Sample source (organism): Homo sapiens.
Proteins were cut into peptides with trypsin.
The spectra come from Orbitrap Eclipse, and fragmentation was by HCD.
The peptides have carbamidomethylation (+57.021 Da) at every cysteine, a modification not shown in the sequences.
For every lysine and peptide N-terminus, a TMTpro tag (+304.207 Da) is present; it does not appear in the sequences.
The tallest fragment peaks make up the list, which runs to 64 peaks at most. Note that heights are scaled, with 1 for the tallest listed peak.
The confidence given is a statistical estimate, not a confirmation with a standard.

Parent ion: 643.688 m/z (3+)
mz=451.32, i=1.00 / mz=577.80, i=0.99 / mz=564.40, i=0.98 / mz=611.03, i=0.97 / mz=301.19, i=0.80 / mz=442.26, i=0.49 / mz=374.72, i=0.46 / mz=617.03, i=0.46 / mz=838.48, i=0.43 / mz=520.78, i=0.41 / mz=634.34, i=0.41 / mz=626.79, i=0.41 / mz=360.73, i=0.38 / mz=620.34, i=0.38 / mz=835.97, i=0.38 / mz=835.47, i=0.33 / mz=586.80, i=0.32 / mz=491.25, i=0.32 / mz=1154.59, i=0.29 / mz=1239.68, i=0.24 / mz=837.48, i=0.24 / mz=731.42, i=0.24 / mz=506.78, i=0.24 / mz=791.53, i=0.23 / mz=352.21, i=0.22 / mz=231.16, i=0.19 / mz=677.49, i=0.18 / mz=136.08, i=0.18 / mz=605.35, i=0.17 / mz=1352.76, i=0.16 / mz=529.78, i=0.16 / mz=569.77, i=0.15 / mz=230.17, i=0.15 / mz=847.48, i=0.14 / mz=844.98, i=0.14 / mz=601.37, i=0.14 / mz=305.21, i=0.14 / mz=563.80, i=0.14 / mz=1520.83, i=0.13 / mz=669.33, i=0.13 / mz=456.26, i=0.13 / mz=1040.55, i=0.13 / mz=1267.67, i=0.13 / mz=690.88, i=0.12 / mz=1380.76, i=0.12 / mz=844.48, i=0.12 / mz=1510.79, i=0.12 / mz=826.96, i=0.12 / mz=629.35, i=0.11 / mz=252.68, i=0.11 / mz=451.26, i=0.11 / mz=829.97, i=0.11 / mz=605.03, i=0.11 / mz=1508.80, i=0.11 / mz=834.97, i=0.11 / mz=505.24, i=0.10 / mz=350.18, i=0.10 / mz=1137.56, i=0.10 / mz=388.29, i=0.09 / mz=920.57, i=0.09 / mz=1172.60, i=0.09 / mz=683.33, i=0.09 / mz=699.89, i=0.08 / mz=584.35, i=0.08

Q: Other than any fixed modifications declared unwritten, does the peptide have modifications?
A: Yes. Modification entry: phosphorylation on S3.

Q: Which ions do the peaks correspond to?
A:
451.32 y1 +K
564.40 y2 +I
677.49 y3 +I
791.53 y4 +N
920.57 y5 +E
231.16 b1^2 +R
350.18 b3^2 +AS[+79.9663]
505.24 b5^2 +FY
569.77 b6^2 +E
626.79 b7^2 +N
683.33 b8^2 +I
601.37 b3-98
301.19 b3-98^2
374.72 b4-98^2
456.26 b5-98^2
1040.55 b6-98
520.78 b6-98^2
1154.59 b7-98
577.80 b7-98^2
1267.67 b8-98
634.34 b8-98^2
1380.76 b9-98
690.88 b9-98^2
611.03 parent-98^3
136.08 Imm-Y
305.21 whole tag

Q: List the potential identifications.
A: RAS[+79.9663]FYENIIK
Est. probability: 99%

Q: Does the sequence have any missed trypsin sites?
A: The missed-cleavage count is 1, with no cut after R1.

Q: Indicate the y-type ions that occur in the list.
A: y1, y2, y3, y4 and y5.